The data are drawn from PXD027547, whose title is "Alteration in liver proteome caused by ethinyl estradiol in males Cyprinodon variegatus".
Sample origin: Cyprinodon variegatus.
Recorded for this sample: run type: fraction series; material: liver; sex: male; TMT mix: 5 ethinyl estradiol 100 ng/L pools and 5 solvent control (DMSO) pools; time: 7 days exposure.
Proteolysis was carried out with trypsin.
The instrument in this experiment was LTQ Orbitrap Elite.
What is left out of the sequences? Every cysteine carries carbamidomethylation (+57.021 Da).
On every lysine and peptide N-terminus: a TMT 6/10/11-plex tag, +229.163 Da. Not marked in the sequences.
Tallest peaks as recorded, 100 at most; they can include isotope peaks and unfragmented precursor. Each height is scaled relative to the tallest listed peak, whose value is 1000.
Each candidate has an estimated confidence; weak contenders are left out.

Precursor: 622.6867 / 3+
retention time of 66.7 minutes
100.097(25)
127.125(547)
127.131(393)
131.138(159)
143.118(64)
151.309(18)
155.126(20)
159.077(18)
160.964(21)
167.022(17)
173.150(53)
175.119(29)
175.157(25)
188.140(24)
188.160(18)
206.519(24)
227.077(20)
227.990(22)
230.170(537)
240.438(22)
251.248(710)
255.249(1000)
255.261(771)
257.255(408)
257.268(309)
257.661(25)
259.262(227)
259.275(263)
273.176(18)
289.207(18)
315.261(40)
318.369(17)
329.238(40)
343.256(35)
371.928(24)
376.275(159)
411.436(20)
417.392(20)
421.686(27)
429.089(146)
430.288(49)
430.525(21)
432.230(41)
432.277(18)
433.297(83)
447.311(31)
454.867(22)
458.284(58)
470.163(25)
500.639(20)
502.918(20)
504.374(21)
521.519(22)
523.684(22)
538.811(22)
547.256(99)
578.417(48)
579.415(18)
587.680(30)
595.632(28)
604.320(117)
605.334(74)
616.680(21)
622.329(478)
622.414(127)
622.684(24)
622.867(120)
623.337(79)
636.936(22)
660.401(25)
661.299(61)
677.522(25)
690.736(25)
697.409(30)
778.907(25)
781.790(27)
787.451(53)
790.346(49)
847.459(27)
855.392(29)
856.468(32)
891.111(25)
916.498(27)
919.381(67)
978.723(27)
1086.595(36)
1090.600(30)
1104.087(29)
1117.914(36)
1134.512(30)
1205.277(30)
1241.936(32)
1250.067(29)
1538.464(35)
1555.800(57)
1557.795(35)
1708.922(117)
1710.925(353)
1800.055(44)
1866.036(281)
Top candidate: SDDNEETIKK
Estimated probability: 90%
Lower-ranked matches: -
Mods: only the fixed ones | Elemental formula: C71[13C]12H139N16[15N]3O28 | Calculated monoisotopic mass: 1865.0351 Da | Precursor error: +1.7 ppm | Cleavages seen: 6 of 9 | From protein: Adenylate kinase isoenzyme 1 (AK1, A0A3Q2EBU4) | Residues: 174-183 | Protein's organism: Cyprinodon variegatus | Precursor neutral mass: 1865.038 Da
Matched peaks: 127.125 tag reporter; 127.131 tag reporter; 131.138 tag reporter; 230.170 whole tag; 289.207 a1; 376.275 y1; 432.230 b2; 547.256 b3; 616.680 precursor-H2O 3+; 622.684 precursor 3+; 660.401 y7 2+; 661.299 b4; 790.346 b5; 919.381 b6; 1866.036 precursor